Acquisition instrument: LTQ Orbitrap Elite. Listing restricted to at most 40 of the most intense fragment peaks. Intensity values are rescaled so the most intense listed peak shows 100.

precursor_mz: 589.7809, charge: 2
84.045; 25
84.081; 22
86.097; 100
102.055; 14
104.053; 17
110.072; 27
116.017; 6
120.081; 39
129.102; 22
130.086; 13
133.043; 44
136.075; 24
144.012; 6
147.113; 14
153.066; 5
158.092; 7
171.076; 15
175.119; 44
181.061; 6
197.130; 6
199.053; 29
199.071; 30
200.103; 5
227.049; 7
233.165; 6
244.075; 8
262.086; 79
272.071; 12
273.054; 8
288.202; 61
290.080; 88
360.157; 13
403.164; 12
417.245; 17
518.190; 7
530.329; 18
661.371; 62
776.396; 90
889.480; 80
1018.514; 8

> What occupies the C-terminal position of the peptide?
Arginine, written R.

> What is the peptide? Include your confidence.
C(+57.02)EIDMLEIR
Probability correct: 0.99

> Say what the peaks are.
86.097: immonium L/I
776.396: y6
290.080: b2
889.480: y7
262.086: a2
661.371: y5
288.202: y2
175.119: y1
133.043: a1
84.045: immonium E-H2O
530.329: y4
417.245: y3
104.053: immonium M
102.055: immonium E
360.157: int IDM
403.164: b3
272.071: b2-H2O
1018.514: y8
158.092: y1-NH3
518.190: b4